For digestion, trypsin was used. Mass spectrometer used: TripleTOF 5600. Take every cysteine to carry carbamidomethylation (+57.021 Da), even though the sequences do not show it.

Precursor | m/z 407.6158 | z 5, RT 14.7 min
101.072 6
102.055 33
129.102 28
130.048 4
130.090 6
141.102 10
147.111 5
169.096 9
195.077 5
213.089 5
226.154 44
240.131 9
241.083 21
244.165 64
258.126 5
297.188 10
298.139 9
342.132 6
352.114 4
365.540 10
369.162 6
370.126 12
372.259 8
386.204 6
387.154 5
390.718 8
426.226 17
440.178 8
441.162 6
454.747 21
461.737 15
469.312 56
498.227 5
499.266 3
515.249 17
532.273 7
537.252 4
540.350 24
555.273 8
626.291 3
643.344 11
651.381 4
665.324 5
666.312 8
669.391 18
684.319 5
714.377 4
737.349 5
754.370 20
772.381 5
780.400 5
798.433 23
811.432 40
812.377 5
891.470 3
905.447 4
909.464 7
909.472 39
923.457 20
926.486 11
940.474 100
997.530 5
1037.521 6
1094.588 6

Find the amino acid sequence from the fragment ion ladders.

Precursor record: m/z 407.6158 | charge 5+ | neutral mass 2033.043 Da.

Take water plus a proton (19.018) as the start and read the y series from the C-terminus:
y1 147.111: +128.093 = K
y2 244.165: +97.054 = P
y3 372.259: +128.094 = K
y4 469.312: +97.053 = P
y5 540.350: +71.038 = A
y6 669.391: +129.041 = E
y7 798.433: +129.042 = E
y8 926.486: +128.053 = Q
y9 997.530: +71.044 = A
y10 1094.588: +97.058 = P
Subtract the last y ion from the whole peptide (MH+): 939.46 = a gap (residues unknown)

b-ion ladder, read starting at the N-terminus, from a single proton (1.007):
b 386.204: +385.197 = a gap (residues unknown)
b 515.249: +129.045 = E
b 643.344: +128.095 = K
b 811.432: +168.088 = possibly A + P
b 940.474: +129.042 = E
b 1037.521: +97.047 = P

These steps get as far as <gap 385.197>EK<gap 168.088>EPAQEEAPKPK, leaving the gaps open.

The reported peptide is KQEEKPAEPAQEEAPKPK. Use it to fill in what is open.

- KQE: calculated 385.196, observed 385.197
- PA: calculated 168.090, observed 168.088
Its calculated mass is 2033.043 Da, and the precursor gives 2033.043.

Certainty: 0.99
Fragment ions: {"101.072": "Imm-Q", "102.055": "Imm-E", "129.102": "y1-H2O", "141.102": "internal-PA-CO", "147.111": "y1", "169.096": "internal-PA", "226.154": "y2-H2O", "240.131": "b2-NH3", "244.165": "y2", "258.126": "b4^2", "298.139": "internal-PAE", "365.540": "y10^3", "372.259": "y3", "386.204": "b3", "387.154": "internal-QEE", "390.718": "y7-H2O^2", "454.747": "y8-H2O^2", "461.737": "b8-H2O^2", "469.312": "y4", "498.227": "b4-NH3", "499.266": "y9^2", "515.249": "b4", "540.350": "y5", "643.344": "b5", "651.381": "y6-H2O", "669.391": "y6", "798.433": "y7", "811.432": "b7", "909.464": "y8-NH3", "923.457": "b8-NH3", "926.486": "y8", "940.474": "b8", "997.530": "y9", "1037.521": "b9", "1094.588": "y10"}